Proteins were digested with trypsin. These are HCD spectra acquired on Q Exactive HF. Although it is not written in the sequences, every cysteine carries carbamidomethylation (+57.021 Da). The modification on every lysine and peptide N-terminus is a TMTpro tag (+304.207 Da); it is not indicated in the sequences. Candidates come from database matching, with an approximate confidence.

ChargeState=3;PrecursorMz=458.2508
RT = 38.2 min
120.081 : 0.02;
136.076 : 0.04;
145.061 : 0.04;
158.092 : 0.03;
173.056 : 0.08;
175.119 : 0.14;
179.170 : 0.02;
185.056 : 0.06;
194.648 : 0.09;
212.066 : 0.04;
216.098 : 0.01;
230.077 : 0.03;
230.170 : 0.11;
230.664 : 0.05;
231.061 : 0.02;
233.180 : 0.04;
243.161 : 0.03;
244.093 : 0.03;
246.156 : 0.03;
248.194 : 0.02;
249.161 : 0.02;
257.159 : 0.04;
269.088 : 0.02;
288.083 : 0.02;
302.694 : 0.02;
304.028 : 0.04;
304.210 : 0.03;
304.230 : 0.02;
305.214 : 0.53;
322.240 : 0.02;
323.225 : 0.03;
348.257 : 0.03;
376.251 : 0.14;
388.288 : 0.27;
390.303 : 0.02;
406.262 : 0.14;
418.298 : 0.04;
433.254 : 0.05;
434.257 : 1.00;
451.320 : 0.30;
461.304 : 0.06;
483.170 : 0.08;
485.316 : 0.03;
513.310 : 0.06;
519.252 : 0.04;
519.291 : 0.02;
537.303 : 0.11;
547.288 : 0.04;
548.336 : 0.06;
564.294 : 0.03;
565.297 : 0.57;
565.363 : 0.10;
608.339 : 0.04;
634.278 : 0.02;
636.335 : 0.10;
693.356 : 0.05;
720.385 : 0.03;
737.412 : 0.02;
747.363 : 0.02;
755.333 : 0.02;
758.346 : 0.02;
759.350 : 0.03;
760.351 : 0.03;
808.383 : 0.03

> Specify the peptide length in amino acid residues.
7 residues long.

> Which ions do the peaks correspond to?
int. GD-CO = 145.061; int. GD = 173.056; int. DN = 230.077; int. AGD = 244.093; tag ion = 305.214; a1 = 406.262; b1 = 434.257; y1 = 451.320; a2 = 537.303; b2-H2O = 547.288; y2-NH3 = 548.336; b2 = 565.297; y2 = 565.363; a3 = 608.339; b3 = 636.335; b4 = 693.356; y4-NH3 = 720.385; y4 = 737.412; b5 = 808.383

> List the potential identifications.
EMAGDNK (prob. 0.99)

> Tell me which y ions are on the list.
y1, y2 and y4.

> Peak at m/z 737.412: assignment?
The ion observed at m/z 737.412 is y4. It represents the last 4 residues (GDNK), charge 1+.

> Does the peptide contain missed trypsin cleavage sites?
No.